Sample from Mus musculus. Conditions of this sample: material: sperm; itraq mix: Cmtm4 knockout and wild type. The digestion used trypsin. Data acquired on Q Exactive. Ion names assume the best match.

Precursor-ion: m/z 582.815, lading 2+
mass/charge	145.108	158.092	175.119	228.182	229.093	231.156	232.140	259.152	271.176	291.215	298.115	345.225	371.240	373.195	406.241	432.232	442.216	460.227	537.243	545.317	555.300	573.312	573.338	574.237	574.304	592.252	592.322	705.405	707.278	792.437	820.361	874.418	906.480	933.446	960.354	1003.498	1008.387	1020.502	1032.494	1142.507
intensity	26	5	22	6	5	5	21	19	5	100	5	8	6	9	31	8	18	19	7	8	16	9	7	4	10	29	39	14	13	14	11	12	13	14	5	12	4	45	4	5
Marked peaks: 291.215 (y1), 406.241 (y2), 592.322 (y3), 705.405 (y4), 792.437 (y5), 906.480 (y6), 259.152 (b1), 373.195 (b2), 460.227 (b3), 573.312 (b4), 874.418 (b6), 442.216 (b3-H2O), 555.300 (b4-H2O), 231.156 (a1), 432.232 (a3), 545.317 (a4), 574.304 (precursor-NH3(2+)), 145.108 (intact tag)
Match: (+144.10)-NNSLWDK(+144.10) (confidence 0.99)
Modified residues: an iTRAQ 4-plex tag on the N-terminus and an iTRAQ 4-plex tag on K7
Chemical formula: C46[13C]6H81N13[15N]2O15
Bond coverage: 6 of 6
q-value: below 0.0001
Protein: Long-chain-fatty-acid--CoA ligase 1 (Acsl1, P41216)
Species: Mus musculus
Precursor neutral mass: 1163.615 Da